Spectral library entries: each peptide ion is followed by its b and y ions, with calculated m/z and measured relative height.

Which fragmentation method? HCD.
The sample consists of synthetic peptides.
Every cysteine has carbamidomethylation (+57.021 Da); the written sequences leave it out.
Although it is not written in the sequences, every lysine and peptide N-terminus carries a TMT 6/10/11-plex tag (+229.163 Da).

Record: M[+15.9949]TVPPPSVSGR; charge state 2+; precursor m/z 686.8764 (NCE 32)
175.119 : 9 <y_1>; 232.140 : 1 <y_2>; 377.206 : 6 <b_1>; 478.253 : 12 <b_2>; 577.322 : 34 <b_3>;
674.374 : 2 <b_4>; 699.378 : 10 <y_7>; 796.431 : 100 <y_8>; 895.500 : 31 <y_9>; 955.512 : 1 <b_7>;
996.547 : 20 <y_10>; 1198.634 : 1 <b_10>

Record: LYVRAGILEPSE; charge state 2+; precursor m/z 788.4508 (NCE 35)
148.060 : 4 <y_1>; 235.092 : 24 <y_2>; 332.145 : 65 <y_3>; 343.254 : 4 <b_1>; 445.276 : 3 <b_6^2+>;
461.188 : 3 <y_4>; 501.819 : 8 <b_7^2+>; 558.361 : 18 <b_8^2+>; 605.386 : 5 <b_3>; 622.882 : 100 <b_9^2+>;
671.408 : 16 <b_10^2+>; 714.924 : 14 <b_11^2+>; 761.487 : 3 <b_4>; 889.546 : 2 <b_6>; 971.516 : 2 <y_9>;
1002.630 : 7 <b_7>; 1115.714 : 7 <b_8>; 1244.756 : 25 <b_9>

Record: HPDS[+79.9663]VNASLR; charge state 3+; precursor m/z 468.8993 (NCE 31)
175.119 : 15 <y_1>; 184.118 : 3 <b_1^2+>; 232.645 : 1 <b_2^2+>; 288.203 : 4 <y_2>; 290.158 : 32 <b_3^2+>;
367.229 : 100 <b_1>; 375.235 : 16 <y_3>; 446.272 : 28 <y_4>; 480.213 : 2 <b_6^2+>; 519.734 : 3 <y_9^2+>;
560.315 : 52 <y_5>; 579.309 : 4 <b_3>; 659.383 : 6 <y_6>

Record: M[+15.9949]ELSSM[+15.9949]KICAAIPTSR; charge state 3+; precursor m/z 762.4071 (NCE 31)
175.119 : 64 <y_1>; 262.151 : 11 <y_2>; 363.199 : 3 <y_3>; 377.206 : 18 <b_1>; 460.251 : 100 <y_4>;
506.248 : 21 <b_2>; 573.336 : 15 <y_5>; 619.332 : 14 <b_3>; 644.373 : 19 <y_6>; 649.348 : 15 <b_7^2+>;
673.395 : 29 <y_10^2+>; 705.891 : 29 <b_8^2+>; 715.410 : 34 <y_7>; 746.912 : 10 <y_11^2+>; 785.906 : 11 <b_9^2+>;
790.429 : 20 <y_12^2+>; 821.424 : 12 <b_10^2+>; 833.945 : 18 <y_13^2+>; 856.943 : 40 <b_11^2+>; 875.440 : 60 <y_8>;
890.487 : 25 <y_14^2+>; 913.485 : 63 <b_12^2+>; 955.008 : 34 <y_15^2+>; 988.524 : 27 <y_9>; 1012.535 : 7 <b_14^2+>;
1056.051 : 12 <b_15^2+>

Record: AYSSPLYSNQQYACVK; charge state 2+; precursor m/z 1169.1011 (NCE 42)
301.207 : 100 <b_1>; 376.276 : 56 <y_1>; 464.271 : 58 <b_2>; 475.344 : 29 <y_2>; 551.303 : 63 <b_3>;
620.321 : 31 <y_8^2+>; 635.375 : 35 <y_3>; 638.335 : 58 <b_4>; 706.412 : 24 <y_4>; 735.387 : 4 <b_5>;
848.472 : 34 <b_6>; 869.475 : 16 <y_5>; 997.534 : 7 <y_6>; 1011.535 : 11 <b_7>; 1212.610 : 4 <b_9>;
1239.635 : 4 <y_8>

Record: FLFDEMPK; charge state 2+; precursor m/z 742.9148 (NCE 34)
376.276 : 18 <y_1>; 377.239 : 44 <b_1>; 473.328 : 100 <y_2>; 490.323 : 29 <b_2>; 604.369 : 25 <y_3>;
637.391 : 24 <b_3>; 733.412 : 36 <y_4>; 752.418 : 50 <b_4>; 848.439 : 17 <y_5>; 881.461 : 37 <b_5>;
995.507 : 17 <y_6>; 1012.501 : 25 <b_6>; 1108.591 : 11 <y_7>

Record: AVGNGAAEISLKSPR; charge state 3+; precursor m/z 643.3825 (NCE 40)
175.119 : 57 <y_1>; 272.172 : 37 <y_2>; 301.207 : 100 <b_1>; 358.734 : 6 <y_4^2+>; 359.204 : 28 <y_3>;
400.276 : 49 <b_2>; 415.276 : 8 <y_5^2+>; 457.297 : 45 <b_3>; 458.793 : 14 <y_6^2+>; 515.335 : 40 <y_7^2+>;
571.340 : 25 <b_4>; 579.856 : 5 <y_8^2+>; 615.374 : 15 <y_9^2+>; 628.362 : 89 <b_5>; 650.893 : 7 <y_10^2+>;
679.404 : 15 <y_11^2+>; 699.399 : 71 <b_6>; 716.462 : 20 <y_4>; 736.425 : 8 <y_12^2+>; 764.936 : 37 <y_13^2+>;
770.436 : 53 <b_7>; 785.472 : 16 <b_12^2+>; 814.470 : 34 <y_14^2+>; 828.988 : 6 <b_13^2+>; 899.478 : 61 <b_8>;
916.578 : 44 <y_6>; 1029.662 : 29 <y_7>; 1099.594 : 10 <b_10>; 1158.704 : 22 <y_8>; 1212.679 : 10 <b_11>;
1229.741 : 29 <y_9>; 1300.779 : 9 <y_10>; 1357.800 : 15 <y_11>; 1471.843 : 14 <y_12>; 1528.865 : 14 <y_13>

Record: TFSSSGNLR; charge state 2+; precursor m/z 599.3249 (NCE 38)
175.119 : 100 <y_1>; 288.203 : 13 <y_2>; 331.218 : 39 <b_1>; 459.267 : 7 <y_4>; 478.286 : 22 <b_2>;
546.299 : 7 <y_5>; 565.318 : 18 <b_3>; 633.331 : 12 <y_6>; 652.350 : 20 <b_4>; 720.363 : 25 <y_7>;
739.382 : 15 <b_5>; 796.404 : 27 <b_6>; 867.432 : 38 <y_8>; 910.447 : 58 <b_7>; 1023.531 : 14 <b_8>

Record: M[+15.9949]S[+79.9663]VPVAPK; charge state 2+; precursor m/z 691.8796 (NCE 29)
370.747 : 1 <y_5^2+>; 376.276 : 8 <y_1>; 377.206 : 15 <b_1>; 473.328 : 87 <y_2>; 544.204 : 9 <b_2>;
544.366 : 25 <y_3>; 740.487 : 100 <y_5>; 839.394 : 2 <b_5>; 839.555 : 20 <y_6>; 910.431 : 10 <b_6>